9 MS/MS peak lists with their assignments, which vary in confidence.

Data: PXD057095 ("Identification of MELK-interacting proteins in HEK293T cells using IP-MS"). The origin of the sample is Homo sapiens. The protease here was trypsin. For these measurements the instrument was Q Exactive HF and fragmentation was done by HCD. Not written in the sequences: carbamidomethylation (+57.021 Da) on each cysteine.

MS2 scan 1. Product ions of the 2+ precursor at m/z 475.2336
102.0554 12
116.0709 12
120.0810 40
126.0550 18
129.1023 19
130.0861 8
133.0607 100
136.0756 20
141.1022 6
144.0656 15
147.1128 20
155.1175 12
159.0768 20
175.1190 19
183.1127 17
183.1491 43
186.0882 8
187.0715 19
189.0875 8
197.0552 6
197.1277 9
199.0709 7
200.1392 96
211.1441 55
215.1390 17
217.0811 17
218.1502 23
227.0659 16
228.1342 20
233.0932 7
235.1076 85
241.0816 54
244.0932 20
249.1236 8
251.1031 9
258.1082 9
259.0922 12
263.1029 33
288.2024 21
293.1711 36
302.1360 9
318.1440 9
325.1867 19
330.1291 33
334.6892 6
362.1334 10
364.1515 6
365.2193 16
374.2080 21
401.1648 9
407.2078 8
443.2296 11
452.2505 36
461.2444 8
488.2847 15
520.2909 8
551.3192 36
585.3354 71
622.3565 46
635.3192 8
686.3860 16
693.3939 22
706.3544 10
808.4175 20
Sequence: no confident match

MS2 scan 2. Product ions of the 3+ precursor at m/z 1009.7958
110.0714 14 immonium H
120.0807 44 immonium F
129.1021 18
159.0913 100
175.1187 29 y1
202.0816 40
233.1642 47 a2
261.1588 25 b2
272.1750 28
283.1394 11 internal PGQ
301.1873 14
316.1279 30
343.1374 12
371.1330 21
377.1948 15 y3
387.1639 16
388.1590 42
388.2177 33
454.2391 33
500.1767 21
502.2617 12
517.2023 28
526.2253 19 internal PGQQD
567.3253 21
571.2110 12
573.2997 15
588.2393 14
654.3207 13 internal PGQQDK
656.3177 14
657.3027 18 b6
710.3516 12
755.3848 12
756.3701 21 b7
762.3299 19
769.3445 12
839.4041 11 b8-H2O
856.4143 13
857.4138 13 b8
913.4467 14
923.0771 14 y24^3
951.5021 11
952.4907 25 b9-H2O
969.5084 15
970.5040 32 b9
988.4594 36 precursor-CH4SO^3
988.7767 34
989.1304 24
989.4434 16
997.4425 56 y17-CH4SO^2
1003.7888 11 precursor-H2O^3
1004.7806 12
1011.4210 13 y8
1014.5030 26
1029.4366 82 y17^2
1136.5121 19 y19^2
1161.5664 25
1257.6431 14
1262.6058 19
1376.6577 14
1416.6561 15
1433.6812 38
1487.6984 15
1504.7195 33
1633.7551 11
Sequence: FLSN[Deamidated]GHVTIPGQQDKDMFQETM[Oxidation]EAMR [likely, 70%] or FLSN[Deamidated]GHVTIPGQQDKDM[Oxidation]FQETMEAMR [unlikely, 5%]
Positional isomers that this scan does not fully resolve.

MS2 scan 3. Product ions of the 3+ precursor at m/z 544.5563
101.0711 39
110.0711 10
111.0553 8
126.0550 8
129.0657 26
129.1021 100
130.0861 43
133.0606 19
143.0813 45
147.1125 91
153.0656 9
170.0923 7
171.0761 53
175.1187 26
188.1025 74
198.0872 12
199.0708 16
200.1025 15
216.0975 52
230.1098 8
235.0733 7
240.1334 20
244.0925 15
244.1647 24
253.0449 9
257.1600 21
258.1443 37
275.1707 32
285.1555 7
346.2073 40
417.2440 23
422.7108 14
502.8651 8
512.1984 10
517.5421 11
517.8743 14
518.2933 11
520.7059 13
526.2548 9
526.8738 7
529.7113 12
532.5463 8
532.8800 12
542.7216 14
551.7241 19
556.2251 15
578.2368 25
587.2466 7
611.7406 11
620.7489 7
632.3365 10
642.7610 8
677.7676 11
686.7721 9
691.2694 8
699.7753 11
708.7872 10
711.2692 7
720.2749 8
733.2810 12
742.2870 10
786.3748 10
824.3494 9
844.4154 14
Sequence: no peptide assigned

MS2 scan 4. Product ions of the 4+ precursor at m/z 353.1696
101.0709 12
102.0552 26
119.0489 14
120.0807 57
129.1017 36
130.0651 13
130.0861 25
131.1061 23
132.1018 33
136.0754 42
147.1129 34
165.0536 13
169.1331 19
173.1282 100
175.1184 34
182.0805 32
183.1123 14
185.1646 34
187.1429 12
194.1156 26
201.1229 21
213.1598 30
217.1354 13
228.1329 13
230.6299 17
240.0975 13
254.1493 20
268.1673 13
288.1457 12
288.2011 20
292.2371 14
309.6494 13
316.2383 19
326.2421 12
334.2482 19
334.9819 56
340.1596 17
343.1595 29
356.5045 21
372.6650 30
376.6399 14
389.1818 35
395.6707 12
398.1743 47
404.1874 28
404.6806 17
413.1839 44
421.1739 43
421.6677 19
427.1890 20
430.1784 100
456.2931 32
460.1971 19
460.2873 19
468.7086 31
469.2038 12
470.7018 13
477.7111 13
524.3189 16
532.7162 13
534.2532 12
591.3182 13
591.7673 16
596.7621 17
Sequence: no reliable match

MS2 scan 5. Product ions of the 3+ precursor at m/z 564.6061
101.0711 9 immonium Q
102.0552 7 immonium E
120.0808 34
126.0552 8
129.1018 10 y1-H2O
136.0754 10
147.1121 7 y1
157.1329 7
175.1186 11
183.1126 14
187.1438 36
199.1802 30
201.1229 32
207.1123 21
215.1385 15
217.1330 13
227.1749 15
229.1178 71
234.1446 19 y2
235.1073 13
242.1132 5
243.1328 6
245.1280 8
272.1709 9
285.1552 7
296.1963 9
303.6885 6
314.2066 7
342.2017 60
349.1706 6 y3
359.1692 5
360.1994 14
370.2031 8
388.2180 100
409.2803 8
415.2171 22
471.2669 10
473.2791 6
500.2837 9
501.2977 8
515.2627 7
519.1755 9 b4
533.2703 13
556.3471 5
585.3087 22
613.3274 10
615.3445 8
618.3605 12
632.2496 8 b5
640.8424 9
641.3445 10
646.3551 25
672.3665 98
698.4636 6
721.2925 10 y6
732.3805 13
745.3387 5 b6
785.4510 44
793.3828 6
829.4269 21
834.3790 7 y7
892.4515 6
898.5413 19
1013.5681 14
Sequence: MEEEILLLEDQN[Deamidated]SK [probable, 90%]

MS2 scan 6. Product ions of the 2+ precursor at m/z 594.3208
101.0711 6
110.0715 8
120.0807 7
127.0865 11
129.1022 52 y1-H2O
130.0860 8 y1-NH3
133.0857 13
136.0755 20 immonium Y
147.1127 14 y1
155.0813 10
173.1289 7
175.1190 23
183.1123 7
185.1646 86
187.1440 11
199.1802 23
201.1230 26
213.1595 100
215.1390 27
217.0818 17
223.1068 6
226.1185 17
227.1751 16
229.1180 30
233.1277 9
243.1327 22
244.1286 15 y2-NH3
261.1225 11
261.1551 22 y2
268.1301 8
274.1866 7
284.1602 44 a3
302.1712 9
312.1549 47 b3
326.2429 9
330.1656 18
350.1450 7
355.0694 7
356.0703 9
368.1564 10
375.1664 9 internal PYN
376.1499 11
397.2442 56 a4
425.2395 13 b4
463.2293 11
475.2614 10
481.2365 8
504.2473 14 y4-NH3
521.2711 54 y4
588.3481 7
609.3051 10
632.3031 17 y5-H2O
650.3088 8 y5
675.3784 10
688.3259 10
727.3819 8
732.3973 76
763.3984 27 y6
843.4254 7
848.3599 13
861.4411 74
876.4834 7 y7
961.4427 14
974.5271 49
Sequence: TD[Dehydrated]LLLEPYNK [unlikely, 30%] or T[Dehydrated]DLLLEPYNK [unlikely, 25%]
Positional isomers that this scan does not fully resolve.

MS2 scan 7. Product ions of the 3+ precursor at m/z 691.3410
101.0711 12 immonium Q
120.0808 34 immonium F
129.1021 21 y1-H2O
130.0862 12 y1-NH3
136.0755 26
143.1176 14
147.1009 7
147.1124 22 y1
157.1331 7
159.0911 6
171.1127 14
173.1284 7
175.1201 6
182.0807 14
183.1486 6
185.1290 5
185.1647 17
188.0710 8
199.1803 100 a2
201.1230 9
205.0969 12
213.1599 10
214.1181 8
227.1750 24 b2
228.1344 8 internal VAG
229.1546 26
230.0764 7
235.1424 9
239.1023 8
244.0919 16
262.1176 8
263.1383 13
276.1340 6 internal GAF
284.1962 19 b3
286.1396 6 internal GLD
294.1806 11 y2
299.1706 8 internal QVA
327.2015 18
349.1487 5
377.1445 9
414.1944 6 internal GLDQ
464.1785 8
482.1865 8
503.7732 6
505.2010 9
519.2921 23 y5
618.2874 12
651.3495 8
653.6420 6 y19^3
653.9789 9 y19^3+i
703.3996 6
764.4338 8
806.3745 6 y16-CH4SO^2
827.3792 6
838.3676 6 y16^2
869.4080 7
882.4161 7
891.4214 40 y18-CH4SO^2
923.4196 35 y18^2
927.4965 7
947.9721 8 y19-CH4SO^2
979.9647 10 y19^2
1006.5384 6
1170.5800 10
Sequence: IIGLDQVAGM[Oxidation]SETALPGAFK plus a potassium ion in place of a proton (+37.956 Da), site not determined [possible, 40%]

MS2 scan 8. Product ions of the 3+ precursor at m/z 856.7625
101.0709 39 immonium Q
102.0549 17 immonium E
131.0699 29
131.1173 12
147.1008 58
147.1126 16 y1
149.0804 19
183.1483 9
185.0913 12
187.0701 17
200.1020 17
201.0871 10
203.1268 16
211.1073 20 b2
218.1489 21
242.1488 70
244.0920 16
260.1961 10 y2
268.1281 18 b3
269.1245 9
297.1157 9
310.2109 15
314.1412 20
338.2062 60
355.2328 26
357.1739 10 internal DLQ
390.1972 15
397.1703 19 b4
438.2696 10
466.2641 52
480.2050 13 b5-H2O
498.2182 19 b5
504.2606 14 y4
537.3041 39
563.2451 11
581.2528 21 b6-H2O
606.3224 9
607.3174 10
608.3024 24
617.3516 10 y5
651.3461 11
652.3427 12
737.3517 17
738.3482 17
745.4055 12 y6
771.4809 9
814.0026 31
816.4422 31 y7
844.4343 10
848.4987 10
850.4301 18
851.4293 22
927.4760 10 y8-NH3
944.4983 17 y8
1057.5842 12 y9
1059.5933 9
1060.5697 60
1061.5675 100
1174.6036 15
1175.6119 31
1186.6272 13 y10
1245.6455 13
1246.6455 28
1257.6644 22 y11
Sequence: LD[Dehydrated]GETTDLQDQIAELQAQIDELK [probable, 85%]

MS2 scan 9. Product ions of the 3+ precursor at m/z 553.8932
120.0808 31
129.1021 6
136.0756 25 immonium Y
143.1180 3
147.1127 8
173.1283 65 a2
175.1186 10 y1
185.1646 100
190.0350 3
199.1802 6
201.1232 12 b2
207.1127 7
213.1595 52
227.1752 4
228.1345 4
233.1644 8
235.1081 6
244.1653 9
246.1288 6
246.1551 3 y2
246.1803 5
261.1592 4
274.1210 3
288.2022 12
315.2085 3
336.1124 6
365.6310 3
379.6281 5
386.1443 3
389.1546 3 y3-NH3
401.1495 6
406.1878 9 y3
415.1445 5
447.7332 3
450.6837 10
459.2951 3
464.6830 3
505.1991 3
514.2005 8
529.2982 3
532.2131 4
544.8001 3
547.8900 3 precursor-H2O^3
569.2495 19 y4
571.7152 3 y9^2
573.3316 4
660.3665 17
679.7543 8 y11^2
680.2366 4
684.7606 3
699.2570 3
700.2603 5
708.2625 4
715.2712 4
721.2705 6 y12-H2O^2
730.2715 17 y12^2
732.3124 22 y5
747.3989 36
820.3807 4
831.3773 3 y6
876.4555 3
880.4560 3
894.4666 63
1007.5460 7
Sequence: SLTSEDSAVYYCAR + a calcium ion in place of two protons (+37.947 Da) (site open) [probable, 90%]